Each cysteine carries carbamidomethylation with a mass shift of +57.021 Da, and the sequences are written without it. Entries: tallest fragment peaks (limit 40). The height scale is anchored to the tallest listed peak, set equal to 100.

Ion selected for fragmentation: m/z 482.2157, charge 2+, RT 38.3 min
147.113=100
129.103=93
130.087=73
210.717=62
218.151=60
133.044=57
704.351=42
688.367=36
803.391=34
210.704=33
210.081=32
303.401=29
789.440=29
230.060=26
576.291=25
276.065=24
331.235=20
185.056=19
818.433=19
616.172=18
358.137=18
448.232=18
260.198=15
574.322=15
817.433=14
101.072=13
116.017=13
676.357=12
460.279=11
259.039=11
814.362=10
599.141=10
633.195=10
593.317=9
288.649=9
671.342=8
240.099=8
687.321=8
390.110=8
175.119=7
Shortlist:
1) CDNNELAK 99%
Molecular formula: C37H62N12O16S | Precursor error: +4.3 ppm | Backbone bonds with an ion: 7 of 7 | From protein: Rhythmically expressed gene 2 protein (Reg-2, Q94915) | Location: 40-47 | Protein's organism: Drosophila melanogaster | Precursor neutral mass: 962.417 Da
Identified fragments: 129.103 -> y1-H2O, 130.087 -> y1-NH3, 133.044 -> a1, 147.113 -> y1, 218.151 -> y2, 276.065 -> b2, 331.235 -> y3, 358.137 -> NNE internal, 390.110 -> b3, 460.279 -> y4, 574.322 -> y5, 616.172 -> b5-NH3, 633.195 -> b5, 671.342 -> y6-NH3, 688.367 -> y6, 803.391 -> y7

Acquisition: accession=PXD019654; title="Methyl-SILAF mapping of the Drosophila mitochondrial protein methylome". Origin (species): Drosophila melanogaster. Digestion of the proteins employed trypsin. Fragmented by HCD.